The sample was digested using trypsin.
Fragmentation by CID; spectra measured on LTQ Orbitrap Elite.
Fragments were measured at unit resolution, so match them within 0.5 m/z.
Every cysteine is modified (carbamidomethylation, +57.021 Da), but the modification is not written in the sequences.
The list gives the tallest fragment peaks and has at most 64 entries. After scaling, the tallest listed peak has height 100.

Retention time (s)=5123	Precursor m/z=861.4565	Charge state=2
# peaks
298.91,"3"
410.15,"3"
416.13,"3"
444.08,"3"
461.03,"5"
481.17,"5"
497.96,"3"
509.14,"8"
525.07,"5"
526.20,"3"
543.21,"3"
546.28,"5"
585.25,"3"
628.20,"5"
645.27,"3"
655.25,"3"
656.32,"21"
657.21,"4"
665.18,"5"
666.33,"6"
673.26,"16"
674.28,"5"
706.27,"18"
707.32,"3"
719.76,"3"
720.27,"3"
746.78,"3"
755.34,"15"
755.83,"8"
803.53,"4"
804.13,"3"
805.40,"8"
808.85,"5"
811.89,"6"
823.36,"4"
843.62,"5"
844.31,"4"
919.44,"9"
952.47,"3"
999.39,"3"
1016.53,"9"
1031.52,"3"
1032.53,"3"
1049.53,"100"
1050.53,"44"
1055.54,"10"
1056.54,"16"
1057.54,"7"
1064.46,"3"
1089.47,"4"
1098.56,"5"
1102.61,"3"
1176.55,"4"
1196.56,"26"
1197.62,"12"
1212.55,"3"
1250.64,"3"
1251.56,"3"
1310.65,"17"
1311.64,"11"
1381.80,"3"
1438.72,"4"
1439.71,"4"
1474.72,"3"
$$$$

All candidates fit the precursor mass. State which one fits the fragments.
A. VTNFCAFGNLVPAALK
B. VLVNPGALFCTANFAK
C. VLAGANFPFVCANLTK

Choose C, VLAGANFPFVCANLTK. In terms of matched b and y ions, the counts are 1 for A, 3 for B and 19 for C.

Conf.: very high, 99%
Annotated peaks:
y5: 546.28
y6: 706.27
y7: 805.40
y8: 952.47
y9: 1049.53
y10: 1196.56
y11: 1310.65
y12: 1381.80
y13: 1438.72
y14 2+: 755.34
y15 2+: 811.89
b7: 673.26
b10: 1016.53
b11: 1176.55
b14: 1474.72
y9-H2O: 1031.52
y9-NH3: 1032.53
b7-H2O: 655.25
b7-NH3: 656.32
a7: 645.27
b7-NH3 iso1: 657.21
b7 iso1: 674.28
y6 iso1: 707.32
y9 iso1: 1050.53
y10 iso1: 1197.62
y11 iso1: 1311.64
y13 iso1: 1439.71